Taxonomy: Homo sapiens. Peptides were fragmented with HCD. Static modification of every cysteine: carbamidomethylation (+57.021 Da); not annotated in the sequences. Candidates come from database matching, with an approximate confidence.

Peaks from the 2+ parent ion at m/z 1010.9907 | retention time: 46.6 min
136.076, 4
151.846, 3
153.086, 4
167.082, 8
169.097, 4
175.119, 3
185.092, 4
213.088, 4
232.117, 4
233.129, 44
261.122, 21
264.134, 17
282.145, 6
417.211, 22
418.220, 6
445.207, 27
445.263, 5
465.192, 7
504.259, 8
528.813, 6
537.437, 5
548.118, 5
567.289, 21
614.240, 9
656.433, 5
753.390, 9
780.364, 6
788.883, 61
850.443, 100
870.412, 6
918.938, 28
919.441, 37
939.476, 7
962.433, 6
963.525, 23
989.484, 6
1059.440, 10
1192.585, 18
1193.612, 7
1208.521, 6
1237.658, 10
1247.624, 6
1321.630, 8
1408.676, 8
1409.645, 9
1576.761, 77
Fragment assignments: {"y(8)": 850.443, "y(15)": 1576.761, "y(15) 2+": 788.883, "internal PY-CO": 233.129, "y(17) 2+ isotope": 919.441, "y(17) 2+": 918.938, "b(4)": 445.207, "y(9)": 963.525, "a(4)": 417.211, "internal PY": 261.122, "y(5)": 567.289, "y(11)": 1192.585, "b(3)-H2O": 264.134, "internal PASEND": 614.240, "y(7)": 753.390, "y(12)": 1321.630, "y(13)": 1408.676, "b(2)-H2O": 167.082, "y(15)-NH3 2+": 780.364, "y(16) 2+": 870.412, "b(3)": 282.145, "b(2)": 185.092, "Imm-Y": 136.076, "internal PA": 169.097, "y(1)": 175.119}
First choice: PSPYPASENDIPSVAFSSR - 0.99
Organism: Homo sapiens
Residues whose order the peaks leave open: P1-S2, P5-A6, N9-D10, S13-V14, A15-S18